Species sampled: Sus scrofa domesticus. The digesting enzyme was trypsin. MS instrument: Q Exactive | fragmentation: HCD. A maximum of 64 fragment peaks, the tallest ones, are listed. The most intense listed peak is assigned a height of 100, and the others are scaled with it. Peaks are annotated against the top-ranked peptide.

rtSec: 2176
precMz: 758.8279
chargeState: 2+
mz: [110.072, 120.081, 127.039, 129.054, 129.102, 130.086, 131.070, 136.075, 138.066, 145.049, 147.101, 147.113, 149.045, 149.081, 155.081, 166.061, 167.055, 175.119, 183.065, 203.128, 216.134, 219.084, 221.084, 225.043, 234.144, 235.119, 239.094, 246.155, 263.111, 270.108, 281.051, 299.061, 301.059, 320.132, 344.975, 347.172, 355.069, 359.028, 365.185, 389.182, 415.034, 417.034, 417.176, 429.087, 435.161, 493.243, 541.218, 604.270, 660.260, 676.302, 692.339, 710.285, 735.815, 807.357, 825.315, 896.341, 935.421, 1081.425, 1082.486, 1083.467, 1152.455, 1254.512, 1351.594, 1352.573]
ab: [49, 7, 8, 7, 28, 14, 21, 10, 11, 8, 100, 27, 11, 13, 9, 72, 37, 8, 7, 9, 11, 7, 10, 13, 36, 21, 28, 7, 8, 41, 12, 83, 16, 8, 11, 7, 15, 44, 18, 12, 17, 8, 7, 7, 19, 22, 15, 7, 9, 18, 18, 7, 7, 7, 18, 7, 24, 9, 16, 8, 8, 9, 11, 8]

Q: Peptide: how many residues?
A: 15 residues long.

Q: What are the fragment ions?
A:
| m/z | ion |
|---|---|
| 147.113 | y1 +K |
| 234.144 | y2 +S |
| 365.185 | y3 +M |
| 493.243 | y5 +GA |
| 692.339 | y7 +AQ |
| 807.357 | y8 +D |
| 935.421 | y10 +GA |
| 1082.486 | y11 +F |
| 1351.594 | y14 +PGD |
| 676.302 | y14^2+ |
| 166.061 | b1 +[+27.9949]-H |
| 263.111 | b2 +P |
| 320.132 | b3 +G |
| 435.161 | b4 +D |
| 710.285 | b7 +FGA |
| 825.315 | b8 +D |
| 896.341 | b9 +A |
| 1081.425 | b11 +QG |
| 541.218 | b11^2+ |
| 1152.455 | b12 +A |
| 129.102 | y1-H2O |
| 130.086 | y1-NH3 |
| 216.134 | y2-H2O |
| 347.172 | y3-H2O |
| 604.270 | y6-NH3 |
| 138.066 | a1 |
| 235.119 | a2 |
| 155.081 | int(PG) |
| 270.108 | int(PGD) |
| 417.176 | int(PGDF) |
| 110.072 | H immonium |
| 120.081 | F immonium |

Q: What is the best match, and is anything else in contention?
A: [+27.9949]-HPGDFGADAQGAMSK, 85%; alternatively something else, 15%

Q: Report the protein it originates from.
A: Myoglobin (MB, P02189), residues 120 to 134; the same sequence is also encoded elsewhere (other genes: 4).

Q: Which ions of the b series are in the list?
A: b1, b2, b3, b4, b7, b8, b9, b11 and b12.

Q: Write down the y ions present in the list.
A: y1, y2, y3, y5, y7, y8, y10, y11 and y14.

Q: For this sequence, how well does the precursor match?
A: The theoretical value, m/z 758.8279, yields a relative error of 0.0 ppm.